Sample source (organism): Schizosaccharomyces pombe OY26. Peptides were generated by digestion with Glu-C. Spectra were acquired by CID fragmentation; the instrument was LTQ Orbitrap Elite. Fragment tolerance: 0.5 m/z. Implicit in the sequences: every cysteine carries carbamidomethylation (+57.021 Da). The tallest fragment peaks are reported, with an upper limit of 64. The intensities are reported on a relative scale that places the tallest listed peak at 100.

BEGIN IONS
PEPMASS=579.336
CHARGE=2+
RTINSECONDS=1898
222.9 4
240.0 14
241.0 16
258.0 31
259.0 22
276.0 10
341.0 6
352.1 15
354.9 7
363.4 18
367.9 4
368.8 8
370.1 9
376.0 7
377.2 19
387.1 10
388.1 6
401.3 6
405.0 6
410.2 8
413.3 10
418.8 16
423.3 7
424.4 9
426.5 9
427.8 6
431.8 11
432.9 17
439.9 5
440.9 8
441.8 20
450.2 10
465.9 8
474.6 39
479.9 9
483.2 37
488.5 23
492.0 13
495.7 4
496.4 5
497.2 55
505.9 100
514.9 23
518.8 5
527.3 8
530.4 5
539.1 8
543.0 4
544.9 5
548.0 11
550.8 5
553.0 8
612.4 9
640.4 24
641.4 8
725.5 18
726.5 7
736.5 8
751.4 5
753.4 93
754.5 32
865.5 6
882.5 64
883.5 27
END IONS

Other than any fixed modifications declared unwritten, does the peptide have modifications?
Nope.

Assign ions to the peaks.
y2 (276.0); y3-H2O (387.1); y3 (405.0); b3 (413.3); b8^2 (505.9); b4 (527.3); b5 (640.4); b5 M+1 (641.4); b6-NH3 (736.5); b6 (753.4); b6 M+1 (754.5); b7-NH3 (865.5); b7 (882.5); b7 M+1 (883.5)

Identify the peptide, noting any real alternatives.
RKKNLIEQE
Probability correct: 99%

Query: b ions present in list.
b3, b4, b5, b6, b7 and b8.

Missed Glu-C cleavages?
No cut occurred after E7, so the count is 1.

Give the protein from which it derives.
Serine--tRNA ligase, cytoplasmic (SPAC29A4.15, O14018), residues 86 to 94.

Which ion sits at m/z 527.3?
m/z 527.3 is identified as b4, representing the first 4 residues (RKKN), charge 1+.